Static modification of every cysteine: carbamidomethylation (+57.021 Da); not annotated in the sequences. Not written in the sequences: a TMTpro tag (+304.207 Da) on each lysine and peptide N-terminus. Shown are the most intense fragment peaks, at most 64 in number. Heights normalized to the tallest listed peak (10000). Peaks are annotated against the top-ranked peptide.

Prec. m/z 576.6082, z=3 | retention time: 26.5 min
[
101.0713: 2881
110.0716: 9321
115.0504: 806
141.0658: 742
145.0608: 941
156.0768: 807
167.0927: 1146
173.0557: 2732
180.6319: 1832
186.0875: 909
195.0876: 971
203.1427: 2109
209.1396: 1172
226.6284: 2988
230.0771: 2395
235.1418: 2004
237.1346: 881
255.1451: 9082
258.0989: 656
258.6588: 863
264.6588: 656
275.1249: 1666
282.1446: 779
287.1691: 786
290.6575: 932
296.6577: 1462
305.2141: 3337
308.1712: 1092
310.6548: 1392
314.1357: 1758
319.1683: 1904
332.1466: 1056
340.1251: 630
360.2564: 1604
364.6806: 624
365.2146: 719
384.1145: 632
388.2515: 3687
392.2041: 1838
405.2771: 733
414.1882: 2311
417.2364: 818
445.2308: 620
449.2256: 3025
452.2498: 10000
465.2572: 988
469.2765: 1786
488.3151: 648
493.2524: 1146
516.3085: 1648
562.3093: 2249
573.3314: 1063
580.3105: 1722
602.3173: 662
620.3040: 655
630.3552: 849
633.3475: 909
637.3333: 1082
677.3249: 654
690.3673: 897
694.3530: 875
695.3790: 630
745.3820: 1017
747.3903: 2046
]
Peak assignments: 255.1451 y2 | 392.2041 y3 | 449.2256 y4 | 562.3093 y5 | 633.3475 y6 | 690.3673 y7 | 747.3903 y8 | 452.2498 b1 | 580.3105 b2 | 637.3333 b3 | 694.3530 b4 | 237.1346 y2-H2O | 516.3085 b2-CH4SO | 573.3314 b3-CH4SO | 620.3040 b3-NH3 | 630.3552 b4-CH4SO | 677.3249 b4-NH3 | 745.3820 b5-CH4SO | 115.0504 internal-GG | 145.0608 internal-GD-CO | 167.0927 internal-GH-CO | 173.0557 internal-GD | 186.0875 internal-QG | 195.0876 internal-GH | 230.0771 internal-GGD | 275.1249 internal-HH | 308.1712 internal-LGH | 332.1466 internal-GHH | 445.2308 internal-LGHH | 101.0713 immonium Q | 110.0716 immonium H | 305.2141 intact tag
ID: M[+15.9949]QGGDGDGGALGHHV, confident, 99%
Chemical formula: C64[13C]7H111N21[15N]2O25S; Calculated mass: 1726.8018 Da; Intensity explained: 63%; Organism: Homo sapiens; Order not fixed by the main ion series: D5-D7, H14-V15

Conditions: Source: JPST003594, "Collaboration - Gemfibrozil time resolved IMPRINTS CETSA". The origin of the sample is Homo sapiens. The sample: strain: PC3; fraction: 18. Enzyme: trypsin. Setup: Q Exactive, HCD.